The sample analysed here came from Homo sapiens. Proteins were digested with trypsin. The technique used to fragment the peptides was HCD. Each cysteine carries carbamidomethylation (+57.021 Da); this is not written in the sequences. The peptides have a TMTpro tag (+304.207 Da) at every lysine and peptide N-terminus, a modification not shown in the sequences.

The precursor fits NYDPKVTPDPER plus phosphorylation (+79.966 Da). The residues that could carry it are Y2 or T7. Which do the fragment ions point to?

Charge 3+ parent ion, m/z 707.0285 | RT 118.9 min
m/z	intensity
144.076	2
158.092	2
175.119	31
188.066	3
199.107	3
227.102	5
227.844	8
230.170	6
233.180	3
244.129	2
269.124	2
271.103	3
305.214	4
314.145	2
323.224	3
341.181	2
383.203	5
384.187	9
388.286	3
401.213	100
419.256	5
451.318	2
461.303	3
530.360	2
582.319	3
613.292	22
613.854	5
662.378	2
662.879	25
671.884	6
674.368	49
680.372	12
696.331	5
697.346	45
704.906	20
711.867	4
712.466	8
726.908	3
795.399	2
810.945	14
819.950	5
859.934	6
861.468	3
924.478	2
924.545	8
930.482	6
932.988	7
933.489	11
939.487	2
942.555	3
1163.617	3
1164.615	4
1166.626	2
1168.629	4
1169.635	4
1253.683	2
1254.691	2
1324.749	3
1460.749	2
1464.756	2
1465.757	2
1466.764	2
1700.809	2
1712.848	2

The position is T7, as in NYDPKVT(+79.97)PDPER. There is a fit between b5++ at 613.854, b3 at 697.346 and y9++ at 711.867 and T7, and none between b5++ at 613.854, b3 at 697.346 and y9++ at 711.867 and Y2.

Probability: 99%
Fragment ions: 175.12 y1, 401.21 y3, 613.29 y5, 711.87 y9++, 1700.81 y11, 419.26 b1, 582.32 b2, 697.35 b3, 613.85 b5++, 859.93 b9++, 158.09 y1-NH3, 383.20 y3-H2O, 384.19 y3-NH3, 696.33 y6-H3PO4, 795.40 y7-H3PO4, 1324.75 y9-H3PO4, 662.88 y9-H3PO4++, 704.91 b7-H3PO4++, 810.95 b9-H3PO4++, 674.37 precursor-H3PO4+++, 199.11 int. PE-CO, 227.10 int. PE, 530.36 int. PK, 305.21 cleaved tag